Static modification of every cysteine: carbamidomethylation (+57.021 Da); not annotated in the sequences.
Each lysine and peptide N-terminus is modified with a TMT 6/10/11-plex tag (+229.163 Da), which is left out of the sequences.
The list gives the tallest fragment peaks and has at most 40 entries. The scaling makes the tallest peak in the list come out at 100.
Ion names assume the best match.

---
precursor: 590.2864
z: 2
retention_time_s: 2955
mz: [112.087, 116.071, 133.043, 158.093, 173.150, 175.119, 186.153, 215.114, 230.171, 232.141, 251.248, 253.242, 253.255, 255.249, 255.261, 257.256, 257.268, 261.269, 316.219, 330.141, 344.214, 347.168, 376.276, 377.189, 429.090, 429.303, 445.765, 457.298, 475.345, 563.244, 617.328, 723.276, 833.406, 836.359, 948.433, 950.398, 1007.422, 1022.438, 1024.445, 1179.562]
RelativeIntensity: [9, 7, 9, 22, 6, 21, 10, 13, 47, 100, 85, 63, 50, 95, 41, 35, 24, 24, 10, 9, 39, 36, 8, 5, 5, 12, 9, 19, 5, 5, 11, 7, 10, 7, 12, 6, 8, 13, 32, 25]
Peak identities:
175.119 → y1
232.141 → y2
347.168 → y3
563.244 → y5
723.276 → y6
836.359 → y7
344.214 → b1
457.298 → b2
617.328 → b3
833.406 → b5
948.433 → b6
158.093 → y1-17
215.114 → y2-17
330.141 → y3-17
316.219 → a1
429.303 → a2
1179.562 → precursor
112.087 → Imm-R-17
133.043 → Imm-C(cam)
230.171 → intact tag
Best hit: NLCTDDGR (99%)
Chemical formula: C43[13C]4H79N14[15N]O18S; Monoisotopic mass: 1178.5553 Da; Precursor error: +2.5 ppm; Matched intensity: 44%; Bonds covered: 6 of 7; Protein match: Coactosin-like protein (A0A3Q2E1B5); Neutral mass: 1178.558 Da; Stretches of unproven order: T4-D5

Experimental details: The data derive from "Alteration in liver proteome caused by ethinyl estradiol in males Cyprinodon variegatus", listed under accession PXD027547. The sample originates from Cyprinodon variegatus. Digestion enzyme: trypsin. The measurements were made on LTQ Orbitrap Elite.